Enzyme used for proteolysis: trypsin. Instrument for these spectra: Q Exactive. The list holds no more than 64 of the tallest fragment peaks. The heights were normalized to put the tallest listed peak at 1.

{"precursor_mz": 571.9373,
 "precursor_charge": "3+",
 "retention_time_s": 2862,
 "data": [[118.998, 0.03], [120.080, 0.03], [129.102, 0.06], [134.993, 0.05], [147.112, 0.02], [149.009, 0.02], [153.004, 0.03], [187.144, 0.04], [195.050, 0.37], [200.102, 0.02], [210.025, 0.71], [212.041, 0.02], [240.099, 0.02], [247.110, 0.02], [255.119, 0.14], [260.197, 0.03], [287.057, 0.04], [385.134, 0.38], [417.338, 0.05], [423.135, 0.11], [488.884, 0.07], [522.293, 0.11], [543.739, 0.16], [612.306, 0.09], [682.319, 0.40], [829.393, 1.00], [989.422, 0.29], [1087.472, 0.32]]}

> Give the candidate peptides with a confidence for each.
LKEQEPC(+57.02)FC(+57.02)DFLK [high, 99%]

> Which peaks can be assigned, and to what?
147.112 y1+
260.197 y2+
522.293 y4+
682.319 y5+
829.393 y6+
989.422 y7+
543.739 y8++
129.102 y1-H2O+
423.135 int(FC(+57.02)D)
120.080 Imm-F

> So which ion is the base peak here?
For m/z 829.393, the assignment is y6+: the last 6 residues (FCDFLK), charge 1+.